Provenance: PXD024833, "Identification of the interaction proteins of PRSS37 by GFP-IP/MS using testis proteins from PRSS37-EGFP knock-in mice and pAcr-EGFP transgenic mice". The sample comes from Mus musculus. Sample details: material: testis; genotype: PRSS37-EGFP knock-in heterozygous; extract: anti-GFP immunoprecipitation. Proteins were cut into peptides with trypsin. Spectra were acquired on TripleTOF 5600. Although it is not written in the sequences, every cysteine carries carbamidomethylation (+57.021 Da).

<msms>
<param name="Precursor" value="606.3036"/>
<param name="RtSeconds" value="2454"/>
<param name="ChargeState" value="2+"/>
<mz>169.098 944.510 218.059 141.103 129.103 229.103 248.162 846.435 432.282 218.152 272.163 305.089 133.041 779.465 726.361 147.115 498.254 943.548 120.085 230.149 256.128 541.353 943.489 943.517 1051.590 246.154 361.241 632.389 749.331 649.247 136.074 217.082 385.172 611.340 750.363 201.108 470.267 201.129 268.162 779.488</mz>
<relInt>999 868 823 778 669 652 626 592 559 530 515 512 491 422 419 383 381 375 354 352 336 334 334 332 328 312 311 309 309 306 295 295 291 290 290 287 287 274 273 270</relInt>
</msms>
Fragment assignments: 218.059 = b2, 129.103 = y1-H2O, 248.162 = y2, 432.282 = y4, 305.089 = b3, 133.041 = a1, 779.465 = y7, 147.115 = y1, 230.149 = y2-H2O, 1051.590 = y10, 361.241 = y3, 632.389 = y6, 649.247 = b6-H2O
Peptide: CGSQFSIALTK
Probability correct: 99%
PTMs: only the fixed ones | Matched intensity: 35% | Backbone bonds with an ion: 9 of 10 | Neutral mass: 1210.593 Da